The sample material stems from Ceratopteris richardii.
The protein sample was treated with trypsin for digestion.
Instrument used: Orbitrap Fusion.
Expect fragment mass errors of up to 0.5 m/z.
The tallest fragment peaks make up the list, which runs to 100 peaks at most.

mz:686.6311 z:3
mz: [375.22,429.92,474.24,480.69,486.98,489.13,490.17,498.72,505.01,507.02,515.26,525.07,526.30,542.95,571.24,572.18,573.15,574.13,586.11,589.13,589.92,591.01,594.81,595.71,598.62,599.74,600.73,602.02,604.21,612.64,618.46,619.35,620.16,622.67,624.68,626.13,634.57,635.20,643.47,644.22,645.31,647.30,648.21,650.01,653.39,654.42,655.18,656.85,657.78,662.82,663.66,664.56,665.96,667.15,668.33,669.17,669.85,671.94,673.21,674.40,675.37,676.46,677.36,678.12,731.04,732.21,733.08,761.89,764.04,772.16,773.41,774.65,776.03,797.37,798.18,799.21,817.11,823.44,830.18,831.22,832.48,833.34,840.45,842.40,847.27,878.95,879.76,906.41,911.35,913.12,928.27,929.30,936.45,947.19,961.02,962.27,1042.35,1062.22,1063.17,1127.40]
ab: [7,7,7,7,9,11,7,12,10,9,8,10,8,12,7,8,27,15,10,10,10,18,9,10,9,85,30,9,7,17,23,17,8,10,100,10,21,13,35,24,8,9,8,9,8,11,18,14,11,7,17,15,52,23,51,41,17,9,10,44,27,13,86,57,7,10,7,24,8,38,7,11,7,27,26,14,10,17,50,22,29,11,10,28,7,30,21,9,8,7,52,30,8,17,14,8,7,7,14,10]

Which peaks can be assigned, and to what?
375.22 [y3]; 732.21 [y6]; 847.27 [y7]; 832.48 [y14(2+)]; 936.45 [y16(2+)]; 624.68 [y16(3+)]; 772.16 [b7]; 498.72 [b9(2+)]; 842.40 [b15(2+)]; 599.74 [b16(3+)]

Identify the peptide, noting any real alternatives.
ADAHDFDSHTNDLEDISR
Estimated probability: 99%

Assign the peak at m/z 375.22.
Assignment for m/z 375.22: y3, i.e. the last 3 residues (ISR), charge 1+.